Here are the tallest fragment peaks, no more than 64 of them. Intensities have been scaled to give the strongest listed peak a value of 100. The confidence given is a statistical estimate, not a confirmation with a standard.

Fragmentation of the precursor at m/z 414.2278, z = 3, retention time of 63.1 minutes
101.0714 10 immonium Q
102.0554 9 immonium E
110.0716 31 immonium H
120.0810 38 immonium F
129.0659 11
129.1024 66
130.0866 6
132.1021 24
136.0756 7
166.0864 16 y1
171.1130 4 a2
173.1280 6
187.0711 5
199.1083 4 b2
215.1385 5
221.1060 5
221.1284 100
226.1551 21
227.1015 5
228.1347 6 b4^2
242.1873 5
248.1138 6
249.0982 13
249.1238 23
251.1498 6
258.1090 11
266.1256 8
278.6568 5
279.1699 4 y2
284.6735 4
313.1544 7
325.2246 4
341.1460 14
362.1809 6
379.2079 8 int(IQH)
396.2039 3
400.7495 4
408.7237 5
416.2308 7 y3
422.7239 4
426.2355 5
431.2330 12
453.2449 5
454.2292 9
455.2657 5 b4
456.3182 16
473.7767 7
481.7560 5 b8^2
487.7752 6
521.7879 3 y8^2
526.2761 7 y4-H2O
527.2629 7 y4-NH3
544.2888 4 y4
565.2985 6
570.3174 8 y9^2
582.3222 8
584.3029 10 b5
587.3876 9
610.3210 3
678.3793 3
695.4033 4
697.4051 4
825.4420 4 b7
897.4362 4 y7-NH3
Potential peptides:
- TPKQEIQHLF: 0.99
Modified residues: none | Elemental formula: C57H89N15O16 | Matched intensity: 29% | Bonds covered: 8 of 9 | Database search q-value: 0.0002 | Measured neutral mass: 1239.662 Da

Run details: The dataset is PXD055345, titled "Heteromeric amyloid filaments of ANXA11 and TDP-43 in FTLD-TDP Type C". Source organism: Homo sapiens. Experimental condition: material: prefrontal cortex, sarkosyl-insoluble filament extract; clinical group: FTLD-TDP type C; extract: sarkosyl-insoluble, chymotrypsin digest; fraction: 3. Digestion protease: chymotrypsin. Fragmentation by HCD; spectra measured on Q Exactive Plus.